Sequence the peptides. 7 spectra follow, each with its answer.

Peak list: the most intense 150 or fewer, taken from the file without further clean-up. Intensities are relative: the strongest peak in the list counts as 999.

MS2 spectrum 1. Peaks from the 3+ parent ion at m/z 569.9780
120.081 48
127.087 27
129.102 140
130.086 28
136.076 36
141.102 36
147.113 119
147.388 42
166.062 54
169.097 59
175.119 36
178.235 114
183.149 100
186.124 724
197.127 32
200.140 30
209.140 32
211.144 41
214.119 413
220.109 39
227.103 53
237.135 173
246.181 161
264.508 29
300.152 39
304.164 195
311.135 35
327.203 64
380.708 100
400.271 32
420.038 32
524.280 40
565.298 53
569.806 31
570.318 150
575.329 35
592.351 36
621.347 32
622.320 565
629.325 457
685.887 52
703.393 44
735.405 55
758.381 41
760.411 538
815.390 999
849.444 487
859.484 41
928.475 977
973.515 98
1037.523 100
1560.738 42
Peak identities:
120.081	imm F
129.102	y1-H2O
130.086	y1-NH3
147.113	y1
209.140	a2
237.135	b2
246.181	y2
327.203	int(VNL)
380.708	b8^2
524.280	int(PLAGQG)
565.298	y5
575.329	b6
622.320	y6
703.393	b7
735.405	y7
760.411	b8
849.444	y8
859.484	b9
973.515	b10
Best candidate: VHPLAGQGVNLGFGDVK, 99%

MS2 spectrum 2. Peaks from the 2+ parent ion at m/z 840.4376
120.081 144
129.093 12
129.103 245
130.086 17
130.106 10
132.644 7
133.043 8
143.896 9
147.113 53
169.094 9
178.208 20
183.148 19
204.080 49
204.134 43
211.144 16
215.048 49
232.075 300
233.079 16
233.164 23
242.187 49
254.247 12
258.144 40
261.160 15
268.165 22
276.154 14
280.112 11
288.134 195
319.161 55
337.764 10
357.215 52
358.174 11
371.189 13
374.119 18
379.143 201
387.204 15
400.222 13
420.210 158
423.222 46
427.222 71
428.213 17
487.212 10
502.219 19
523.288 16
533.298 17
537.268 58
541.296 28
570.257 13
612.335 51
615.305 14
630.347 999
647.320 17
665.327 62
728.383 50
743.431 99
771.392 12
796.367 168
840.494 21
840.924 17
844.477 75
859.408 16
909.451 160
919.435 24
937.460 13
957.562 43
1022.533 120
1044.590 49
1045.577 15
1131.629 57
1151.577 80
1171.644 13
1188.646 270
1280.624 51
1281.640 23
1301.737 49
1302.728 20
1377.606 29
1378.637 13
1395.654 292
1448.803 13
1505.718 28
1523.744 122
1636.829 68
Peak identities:
120.081	imm F
129.103	y1-H2O
130.086	y1-NH3
130.106	y1-H2O iso1
133.043	imm C(cam)
147.113	y1
183.148	int(IP-CO)
204.080	a2
204.134	y2
211.144	int(IP)
232.075	b2
233.079	b2 iso1
233.164	int(FL-CO)
258.144	int(LGS)
261.160	int(FL)
319.161	y3
379.143	b3
420.210	y4
427.222	int(PITD)
533.298	y5
612.335	y6-H2O
630.347	y6
743.431	y7
844.477	y8
919.435	b9-H2O
957.562	y9
1044.590	y10
1131.629	y11
1188.646	y12
1301.737	y13
1448.803	y14
Best candidate: AC(+57.02)FLGSSLTIPITDGK, 99%

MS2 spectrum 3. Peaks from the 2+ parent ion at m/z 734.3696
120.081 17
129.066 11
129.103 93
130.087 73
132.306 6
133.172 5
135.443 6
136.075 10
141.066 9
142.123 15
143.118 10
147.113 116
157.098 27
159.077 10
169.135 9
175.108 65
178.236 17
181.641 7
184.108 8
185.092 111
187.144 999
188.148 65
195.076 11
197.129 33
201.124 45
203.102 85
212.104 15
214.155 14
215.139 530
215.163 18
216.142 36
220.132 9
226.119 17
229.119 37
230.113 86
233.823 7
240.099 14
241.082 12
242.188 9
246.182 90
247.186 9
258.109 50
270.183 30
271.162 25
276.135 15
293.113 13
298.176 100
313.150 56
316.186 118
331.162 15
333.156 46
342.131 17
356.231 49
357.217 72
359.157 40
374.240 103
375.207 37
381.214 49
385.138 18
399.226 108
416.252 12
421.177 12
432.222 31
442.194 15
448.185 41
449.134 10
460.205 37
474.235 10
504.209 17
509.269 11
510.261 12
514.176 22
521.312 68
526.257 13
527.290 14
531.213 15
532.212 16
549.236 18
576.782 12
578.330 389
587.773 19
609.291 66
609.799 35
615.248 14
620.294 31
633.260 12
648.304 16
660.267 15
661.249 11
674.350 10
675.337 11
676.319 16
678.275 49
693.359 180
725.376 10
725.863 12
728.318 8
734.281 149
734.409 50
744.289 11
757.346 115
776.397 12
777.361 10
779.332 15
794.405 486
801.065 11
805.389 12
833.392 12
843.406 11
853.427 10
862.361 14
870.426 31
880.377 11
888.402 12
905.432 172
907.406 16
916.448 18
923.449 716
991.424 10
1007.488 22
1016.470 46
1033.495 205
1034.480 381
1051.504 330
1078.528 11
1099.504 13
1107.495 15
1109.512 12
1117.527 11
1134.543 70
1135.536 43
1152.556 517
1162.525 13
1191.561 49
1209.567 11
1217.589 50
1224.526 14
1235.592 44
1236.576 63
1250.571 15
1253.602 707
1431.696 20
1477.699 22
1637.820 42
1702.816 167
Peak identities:
120.081	imm F
129.103	y1-H2O
130.087	y1-NH3
147.113	y1
175.108	int(TT-CO)
185.092	int(TT-H2O)
187.144	a2
188.148	a2 iso1
197.129	b2-H2O
203.102	int(TT)
212.104	int(TQ-H2O)
215.139	b2
216.142	b2 iso1
230.113	int(TQ)
240.099	int(QE-H2O)
246.182	y2
247.186	y2 iso1
258.109	int(QE)
276.135	int(FQ)
298.176	b3-H2O
313.150	int(TTQ-H2O)
316.186	b3
331.162	int(TTQ)
333.156	int(GFQ)
356.231	y3-H2O
357.217	y3-NH3
359.157	int(TQE)
374.240	y3
399.226	b4-H2O
432.222	int(GFQV)
448.185	int(DGFQ)
460.205	int(TTQE)
521.312	y4
526.257	y9^2
576.782	y10^2
578.330	y5
693.359	y6
725.863	precursor-NH3^2
776.397	y7-H2O
794.405	y7
905.432	y8-H2O
923.449	y8
1033.495	y9-H2O
1034.480	y9-NH3
1051.504	y9
1134.543	y10-H2O
1152.556	y10
1235.592	y11-H2O
1236.576	y11-NH3
1253.602	y11
Best candidate: TLTTQETDGFQVK, 99%

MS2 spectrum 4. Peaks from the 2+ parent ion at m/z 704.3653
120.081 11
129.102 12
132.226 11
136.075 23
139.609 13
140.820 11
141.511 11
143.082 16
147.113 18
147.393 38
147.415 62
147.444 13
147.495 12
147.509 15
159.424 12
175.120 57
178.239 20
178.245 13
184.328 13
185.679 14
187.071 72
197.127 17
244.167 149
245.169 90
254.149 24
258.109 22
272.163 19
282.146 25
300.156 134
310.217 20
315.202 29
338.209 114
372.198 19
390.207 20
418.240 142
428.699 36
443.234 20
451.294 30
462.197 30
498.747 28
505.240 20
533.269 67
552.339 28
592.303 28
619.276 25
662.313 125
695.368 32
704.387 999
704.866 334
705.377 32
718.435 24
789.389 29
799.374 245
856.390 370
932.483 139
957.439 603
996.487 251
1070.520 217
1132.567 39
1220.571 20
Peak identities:
175.120	y1
197.127	a2
254.149	int(LTG-H2O)
272.163	int(LTG)
310.217	a3
338.209	b3
418.240	y4
428.699	y8^2
451.294	b4
533.269	y5
552.339	b5
592.303	y11^2
662.313	y6
695.368	precursor-H2O^2
799.374	y7
856.390	y8
957.439	y9
1070.520	y10
Best candidate: (-17.03)-QLLLTGHEDGSVR, 99%

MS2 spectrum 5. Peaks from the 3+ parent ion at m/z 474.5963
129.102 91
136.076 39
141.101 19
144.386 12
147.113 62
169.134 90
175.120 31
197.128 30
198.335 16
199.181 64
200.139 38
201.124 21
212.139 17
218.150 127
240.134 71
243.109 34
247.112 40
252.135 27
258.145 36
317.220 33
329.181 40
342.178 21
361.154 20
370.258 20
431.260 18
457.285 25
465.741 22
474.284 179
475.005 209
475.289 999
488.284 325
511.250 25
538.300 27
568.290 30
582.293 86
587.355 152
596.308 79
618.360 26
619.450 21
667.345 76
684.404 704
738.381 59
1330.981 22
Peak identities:
129.102	a2
147.113	y1
169.134	int(PV-CO)
197.128	int(PV)
240.134	int(AAP)
243.109	int(GGQ)
252.135	int(GPP)
342.178	int(VGGQ)
431.260	y4
488.284	y5
511.250	int(PPSTGA)
538.300	int(PVGGQV)
587.355	y6
596.308	b7
667.345	b8
684.404	y7
738.381	b9
Best candidate: VGPPSTGAAPVGGQVK, 90%

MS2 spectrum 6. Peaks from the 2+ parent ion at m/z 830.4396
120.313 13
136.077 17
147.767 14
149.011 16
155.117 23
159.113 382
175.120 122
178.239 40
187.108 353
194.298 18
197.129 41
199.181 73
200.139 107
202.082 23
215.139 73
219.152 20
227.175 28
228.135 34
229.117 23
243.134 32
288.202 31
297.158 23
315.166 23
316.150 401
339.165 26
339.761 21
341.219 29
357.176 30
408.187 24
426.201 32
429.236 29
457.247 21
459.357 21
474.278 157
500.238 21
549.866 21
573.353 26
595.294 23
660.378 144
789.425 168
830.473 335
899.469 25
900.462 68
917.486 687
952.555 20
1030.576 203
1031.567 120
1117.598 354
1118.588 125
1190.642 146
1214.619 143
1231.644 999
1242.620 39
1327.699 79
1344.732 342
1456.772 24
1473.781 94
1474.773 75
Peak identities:
159.113	a2
175.120	y1
187.108	b2
200.139	int(IN-CO)
202.082	int(NS)
215.139	int(EI-CO)
228.135	int(IN)
229.117	int(VE)
243.134	int(EI)
288.202	y2
297.158	int(INS-H2O)
315.166	int(INS)
316.150	b3
339.165	int(EIN-H2O)
357.176	int(EIN)
429.236	b4
474.278	y3
573.353	y4
660.378	y5
789.425	y6
899.469	y7-H2O
900.462	y7-NH3
917.486	y7
1030.576	y8
1117.598	y9
1214.619	y10-NH3
1231.644	y10
1327.699	y11-NH3
1344.732	y11
1473.781	y12
1474.773	y12 iso1
Best candidate: SVEINSIQESVWLR, 99%

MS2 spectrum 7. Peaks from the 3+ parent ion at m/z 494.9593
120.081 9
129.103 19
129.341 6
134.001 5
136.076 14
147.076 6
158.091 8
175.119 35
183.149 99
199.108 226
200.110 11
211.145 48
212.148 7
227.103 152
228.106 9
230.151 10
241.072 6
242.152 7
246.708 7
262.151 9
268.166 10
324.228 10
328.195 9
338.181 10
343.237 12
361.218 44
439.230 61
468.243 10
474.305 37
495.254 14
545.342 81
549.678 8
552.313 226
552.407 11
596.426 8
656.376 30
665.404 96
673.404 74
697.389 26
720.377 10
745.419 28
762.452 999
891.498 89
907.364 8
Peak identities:
158.091	y1-NH3
175.119	y1
230.151	b2
262.151	y2
328.195	y6-H2O^2
343.237	b3
361.218	y3
474.305	y4
545.342	y5
656.376	y6-NH3
673.404	y6
697.389	b6
Best candidate: TKLPQELQAIVSR, 90%

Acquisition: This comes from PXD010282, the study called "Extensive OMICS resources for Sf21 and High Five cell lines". Species in the dataset: Spodoptera frugiperda and Trichoplusia ni. Protease used: trypsin. These are deconvoluted peaks, so an ion of higher charge, the precursor included, can appear at its 1+ m/z.